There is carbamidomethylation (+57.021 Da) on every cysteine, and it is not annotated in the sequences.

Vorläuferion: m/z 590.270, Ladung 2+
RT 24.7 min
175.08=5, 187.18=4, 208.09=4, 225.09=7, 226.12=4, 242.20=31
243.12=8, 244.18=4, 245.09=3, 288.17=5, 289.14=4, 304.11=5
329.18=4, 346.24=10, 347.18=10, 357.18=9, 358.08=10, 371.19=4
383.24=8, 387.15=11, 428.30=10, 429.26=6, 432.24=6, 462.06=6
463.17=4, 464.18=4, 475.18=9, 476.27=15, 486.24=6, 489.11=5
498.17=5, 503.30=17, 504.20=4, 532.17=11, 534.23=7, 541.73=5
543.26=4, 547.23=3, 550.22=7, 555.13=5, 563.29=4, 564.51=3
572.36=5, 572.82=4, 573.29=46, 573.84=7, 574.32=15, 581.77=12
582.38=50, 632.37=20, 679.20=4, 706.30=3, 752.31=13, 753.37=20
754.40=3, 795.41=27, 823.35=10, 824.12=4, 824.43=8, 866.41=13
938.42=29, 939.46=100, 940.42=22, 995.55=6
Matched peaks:
175.08  y1
289.14  y2
346.24  y3
475.18  y4
752.31  y6
823.35  y7
938.42  y8
242.20  b2
357.18  b3
428.30  b4
225.09  b2-NH3
573.29  b5-H2O
563.29  a5
Rank 1: LQDAYNEGNR
How sure: almost certain, 99%
Not ruled out: none
Mods: none; Chemical formula: C48H74N16O19; Share of listed intensity explained: 26%; Backbone bonds with an ion: 7 of 9; Residues the ladder does not order: L1-Q2, Y5-N6

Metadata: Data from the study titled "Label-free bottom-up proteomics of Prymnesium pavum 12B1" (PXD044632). Derived from Prymnesium parvum. enzyme=trypsin. Acquisition: CID on Orbitrap Fusion. The fragment scans are low resolution (about ±0.5 m/z).